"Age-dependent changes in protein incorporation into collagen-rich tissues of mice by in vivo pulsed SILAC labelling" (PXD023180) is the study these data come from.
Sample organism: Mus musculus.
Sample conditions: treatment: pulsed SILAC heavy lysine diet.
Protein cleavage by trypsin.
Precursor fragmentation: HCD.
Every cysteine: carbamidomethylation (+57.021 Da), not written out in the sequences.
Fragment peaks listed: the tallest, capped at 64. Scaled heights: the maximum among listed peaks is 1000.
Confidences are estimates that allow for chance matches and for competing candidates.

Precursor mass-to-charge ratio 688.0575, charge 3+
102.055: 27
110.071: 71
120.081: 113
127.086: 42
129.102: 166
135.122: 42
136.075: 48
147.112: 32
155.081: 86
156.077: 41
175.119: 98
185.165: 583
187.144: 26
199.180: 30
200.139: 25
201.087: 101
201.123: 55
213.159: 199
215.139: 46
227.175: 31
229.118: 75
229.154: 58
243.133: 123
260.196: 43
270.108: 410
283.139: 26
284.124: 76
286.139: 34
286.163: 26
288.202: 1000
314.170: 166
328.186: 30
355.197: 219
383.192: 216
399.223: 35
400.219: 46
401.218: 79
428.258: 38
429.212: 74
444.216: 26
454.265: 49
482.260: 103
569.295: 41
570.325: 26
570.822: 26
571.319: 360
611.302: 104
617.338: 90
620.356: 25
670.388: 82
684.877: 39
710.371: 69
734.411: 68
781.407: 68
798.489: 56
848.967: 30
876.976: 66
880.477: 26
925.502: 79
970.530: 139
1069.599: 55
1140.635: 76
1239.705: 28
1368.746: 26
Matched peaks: 175.12 -> y1 | 288.20 -> y2 | 571.32 -> y5 | 286.16 -> y5++ | 670.39 -> y6 | 798.49 -> y7 | 970.53 -> y9 | 1069.60 -> y10 | 1140.64 -> y11 | 570.82 -> y11++ | 1239.71 -> y12 | 620.36 -> y12++ | 1368.75 -> y13 | 684.88 -> y13++ | 734.41 -> y14++ | 876.98 -> y17++ | 925.50 -> y18++ | 617.34 -> y18+++ | 213.16 -> b2 | 482.26 -> b5 | 185.17 -> a2 | 454.27 -> a5 | 127.09 -> internal PG-CO | 155.08 -> internal PG | 201.12 -> internal DI-CO | 229.12 -> internal DI | 270.11 -> internal PGD | 284.12 -> internal PAD | 286.14 -> internal GDI | 328.19 -> internal DIV | 383.19 -> internal PGDI | 399.22 -> internal VEVA | 400.22 -> internal VGDK | 611.30 -> internal PGDIVE | 102.06 -> immonium E
Peptide: IVPGDIVEVAVGDKVPADIR - low, 50%; alternatively IVPGDIVEVAVGDKVPADLR - low, 50%
Leucine and isoleucine cannot be told apart here.
Observed mass: 2061.151 Da